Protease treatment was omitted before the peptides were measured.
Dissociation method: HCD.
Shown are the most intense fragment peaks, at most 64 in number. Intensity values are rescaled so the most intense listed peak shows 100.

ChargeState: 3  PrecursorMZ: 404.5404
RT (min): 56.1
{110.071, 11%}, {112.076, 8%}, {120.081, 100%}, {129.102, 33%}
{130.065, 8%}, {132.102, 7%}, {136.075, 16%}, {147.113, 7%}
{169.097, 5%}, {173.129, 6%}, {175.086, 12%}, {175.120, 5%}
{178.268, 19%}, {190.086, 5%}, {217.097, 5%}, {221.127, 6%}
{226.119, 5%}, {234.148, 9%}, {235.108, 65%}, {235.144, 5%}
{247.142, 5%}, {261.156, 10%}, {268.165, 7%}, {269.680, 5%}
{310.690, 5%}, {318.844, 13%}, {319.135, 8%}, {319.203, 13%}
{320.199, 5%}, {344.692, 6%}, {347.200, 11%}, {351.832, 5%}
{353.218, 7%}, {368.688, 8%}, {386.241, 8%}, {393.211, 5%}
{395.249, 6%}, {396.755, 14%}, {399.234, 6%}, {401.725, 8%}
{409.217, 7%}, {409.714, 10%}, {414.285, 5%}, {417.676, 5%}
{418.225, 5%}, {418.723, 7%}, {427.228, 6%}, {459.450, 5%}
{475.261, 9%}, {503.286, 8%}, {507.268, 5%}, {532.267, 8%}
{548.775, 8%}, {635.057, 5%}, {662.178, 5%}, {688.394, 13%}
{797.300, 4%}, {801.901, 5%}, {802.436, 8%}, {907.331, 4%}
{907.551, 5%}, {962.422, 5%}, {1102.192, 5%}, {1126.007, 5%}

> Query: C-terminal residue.
That is lysine (K).

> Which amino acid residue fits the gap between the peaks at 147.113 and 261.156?
Peak-to-peak difference 114.043; matches asparagine (N), residue mass 114.043.

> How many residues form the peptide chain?
Number of residues: 10.

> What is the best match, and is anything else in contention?
DFFNGKELNK
Confidence: 99%

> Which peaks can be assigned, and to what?
120.081: immonium F, 235.108: a2, 129.102: y1-H2O, 688.394: y6, 261.156: y2, 475.261: y8++, 401.725: y7++, 802.436: y7, 503.286: y4, 147.113: y1, 393.211: y7-NH3++